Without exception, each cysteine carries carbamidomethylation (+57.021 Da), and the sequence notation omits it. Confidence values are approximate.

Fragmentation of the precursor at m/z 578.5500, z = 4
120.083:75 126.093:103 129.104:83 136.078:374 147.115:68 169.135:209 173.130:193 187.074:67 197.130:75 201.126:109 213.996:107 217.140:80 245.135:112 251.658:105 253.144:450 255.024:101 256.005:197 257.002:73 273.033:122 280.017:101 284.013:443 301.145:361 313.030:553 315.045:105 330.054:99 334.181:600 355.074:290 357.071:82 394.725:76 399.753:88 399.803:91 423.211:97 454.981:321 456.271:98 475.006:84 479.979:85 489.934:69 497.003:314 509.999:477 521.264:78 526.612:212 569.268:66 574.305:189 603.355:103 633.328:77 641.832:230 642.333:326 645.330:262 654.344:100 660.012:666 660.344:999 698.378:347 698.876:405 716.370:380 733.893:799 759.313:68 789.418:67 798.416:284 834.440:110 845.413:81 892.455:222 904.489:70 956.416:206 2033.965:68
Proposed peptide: (ac)-YKPVDAEALELHDYHDIIK
Estimated probability: 90%
Runners-up: none in contention
PTMs: acetylation on the N-terminus
Chemical formula: C106H159N25O33
Calculated monoisotopic mass: 2310.1532 Da
Matched intensity: 46%
Protein: Bromodomain-containing protein 3 (BRD3, Q15059)
Taxon: Homo sapiens
Precursor neutral mass: 2310.171 Da
Residues the ladder does not order: Y1-K2, P3-D5, E10-D13, Y14-I18
Labelled peaks:
y1-H2O 129.104
immonium Y 136.078
y1 147.115
b2 334.181
y6^2+ 394.725
b7^2+ 423.211
y10-NH3^2+ 633.328
y10^2+ 641.832
y10^2+ isotope 642.333
b5 645.330
y17^3+ 660.012
y17^3+ isotope 660.344
y11^2+ 698.378
y11^2+ isotope 698.876
b6 716.370
y12^2+ 733.893
y13-H2O^2+ 789.418
y13^2+ 798.416
b7 845.413
b17-H2O 2033.965

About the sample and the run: In terms of species, the sample is from Homo sapiens. Fragmentation by HCD.